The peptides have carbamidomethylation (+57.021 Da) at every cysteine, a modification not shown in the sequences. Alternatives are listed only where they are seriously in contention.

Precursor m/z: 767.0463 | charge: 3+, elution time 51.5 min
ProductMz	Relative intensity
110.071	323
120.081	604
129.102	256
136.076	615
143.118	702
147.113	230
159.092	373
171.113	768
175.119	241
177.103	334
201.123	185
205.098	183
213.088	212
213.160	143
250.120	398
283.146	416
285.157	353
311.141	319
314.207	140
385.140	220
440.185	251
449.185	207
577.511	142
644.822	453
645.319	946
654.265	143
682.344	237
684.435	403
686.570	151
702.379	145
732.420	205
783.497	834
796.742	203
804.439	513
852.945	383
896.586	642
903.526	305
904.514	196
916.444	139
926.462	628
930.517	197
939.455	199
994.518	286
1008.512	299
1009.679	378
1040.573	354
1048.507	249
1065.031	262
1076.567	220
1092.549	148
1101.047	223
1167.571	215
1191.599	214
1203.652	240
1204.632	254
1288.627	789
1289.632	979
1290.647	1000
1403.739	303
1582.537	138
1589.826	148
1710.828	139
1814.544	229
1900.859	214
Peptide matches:
  VANYFDWISYHVGRPFISQ (0.99)
Modified residues: none
Chemical formula: C110H151N27O28
Theoretical neutral mass: 2298.1222 Da
Explained intensity: 35%
From protein: Complement factor I (CFI, P05156)
Protein's organism: Homo sapiens
Fragment annotation: H immonium at 110.071 | F immonium at 120.081 | Y immonium at 136.076 | a2 at 143.118 | W immonium at 159.092 | b2 at 171.113 | b3 at 285.157 | int. FDW at 449.185 | y12++ at 702.379 | y7 at 804.439 | y14++ at 852.945 | y15++ at 926.462 | y9 at 1040.573 | y17++ at 1065.031 | y11 at 1290.647 | y12 at 1403.739 | y13 at 1589.826
Probable co-eluting peptide: KELSLLVLLPDDGVELSTVEK, 3+, precursor 766.43. Ions: y1 at 147.113 | b6 at 684.435 | b7 at 783.497 | b8 at 896.586 | y12 at 1288.627

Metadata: Origin (species): Homo sapiens. The technique used to fragment the peptides was HCD.